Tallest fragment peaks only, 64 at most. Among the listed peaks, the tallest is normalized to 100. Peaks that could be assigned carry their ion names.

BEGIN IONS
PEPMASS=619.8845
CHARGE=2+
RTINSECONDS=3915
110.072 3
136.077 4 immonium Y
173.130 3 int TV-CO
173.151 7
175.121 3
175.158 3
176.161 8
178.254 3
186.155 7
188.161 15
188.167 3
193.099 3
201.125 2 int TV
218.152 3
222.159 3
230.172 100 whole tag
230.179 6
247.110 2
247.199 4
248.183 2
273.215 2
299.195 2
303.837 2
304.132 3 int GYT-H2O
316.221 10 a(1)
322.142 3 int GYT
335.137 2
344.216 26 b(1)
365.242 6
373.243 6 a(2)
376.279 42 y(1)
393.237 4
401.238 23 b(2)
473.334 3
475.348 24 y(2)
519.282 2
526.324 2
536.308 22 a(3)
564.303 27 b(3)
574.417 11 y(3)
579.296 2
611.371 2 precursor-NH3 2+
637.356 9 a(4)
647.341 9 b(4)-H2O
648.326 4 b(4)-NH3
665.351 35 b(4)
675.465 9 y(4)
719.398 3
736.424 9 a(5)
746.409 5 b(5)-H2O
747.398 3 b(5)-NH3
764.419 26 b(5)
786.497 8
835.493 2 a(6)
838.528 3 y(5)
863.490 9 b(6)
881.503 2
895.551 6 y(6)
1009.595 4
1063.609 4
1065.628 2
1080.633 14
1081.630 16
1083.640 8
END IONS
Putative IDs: {"(tmt)-NGYTVVK(tmt)": "99%"}
PTMs: a TMT 6/10/11-plex tag on the N-terminus and a TMT 6/10/11-plex tag on K7
Chemical formula: C51[13C]8H97N11[15N]2O15
Calculated monoisotopic mass: 1237.7436 Da
Precursor mass error: +8.7 ppm
Matched intensity: 73%
Bonds covered: 6 of 6
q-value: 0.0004
Observed mass: 1237.754 Da
Residues the ladder does not order: none

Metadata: The sample comes from Desulfitobacterium hafniense DCB-2. Sample details: strain: DCB-2; material: cells; extract: OFF-Gel peptide fraction; fraction: 12. Protease: trypsin. Recorded with HCD fragmentation (instrument: Orbitrap Fusion Lumos).